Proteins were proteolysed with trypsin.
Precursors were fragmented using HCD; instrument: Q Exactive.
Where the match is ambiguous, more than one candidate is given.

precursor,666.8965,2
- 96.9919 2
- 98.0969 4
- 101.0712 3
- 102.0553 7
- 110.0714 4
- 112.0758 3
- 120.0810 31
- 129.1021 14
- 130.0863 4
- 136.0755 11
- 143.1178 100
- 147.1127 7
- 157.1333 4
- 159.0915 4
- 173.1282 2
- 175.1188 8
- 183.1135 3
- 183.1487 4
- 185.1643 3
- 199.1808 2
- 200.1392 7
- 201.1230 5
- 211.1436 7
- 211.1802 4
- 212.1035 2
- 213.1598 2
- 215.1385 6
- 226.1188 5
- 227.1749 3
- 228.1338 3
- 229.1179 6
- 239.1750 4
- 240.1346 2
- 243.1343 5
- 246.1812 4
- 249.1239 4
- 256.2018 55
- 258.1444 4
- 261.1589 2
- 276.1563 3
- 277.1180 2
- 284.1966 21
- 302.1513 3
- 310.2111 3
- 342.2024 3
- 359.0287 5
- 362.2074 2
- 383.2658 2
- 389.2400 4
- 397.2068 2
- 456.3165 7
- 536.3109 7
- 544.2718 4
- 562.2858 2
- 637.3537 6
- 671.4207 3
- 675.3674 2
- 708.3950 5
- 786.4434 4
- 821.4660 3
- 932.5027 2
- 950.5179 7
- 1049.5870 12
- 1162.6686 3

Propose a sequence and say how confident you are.
[Carbamidomethyl]-ILVELATFLEK (high)

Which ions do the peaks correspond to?
143.1178: a1, 256.2018: a2, 120.0810: immonium F, 284.1966: b2, 129.1021: y1-H2O, 1049.5870: y9, 536.3109: y4, 950.5179: y8, 147.1127: y1, 102.0553: immonium E, 229.1179: internal VE, 215.1385: internal EL-CO, 637.3537: y5, 708.3950: y6, 201.1230: internal VE-CO, 243.1343: internal EL, 249.1239: internal TF, 389.2400: y3, 258.1444: y2-H2O, 130.0863: y1-NH3, 276.1563: y2, 342.2024: internal LVE, 1162.6686: y10, 185.1643: internal LV-CO, 821.4660: y7, 261.1589: internal FL, 932.5027: y8-H2O, 213.1598: internal LV, 362.2074: internal TFL, 383.2658: b3

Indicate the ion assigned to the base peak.
m/z 143.1178 is assigned as a1, that is, the first residue (I), charge 1+, minus CO.

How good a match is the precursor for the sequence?
The deviation from the calculated m/z of 666.8923 is +6.3 ppm.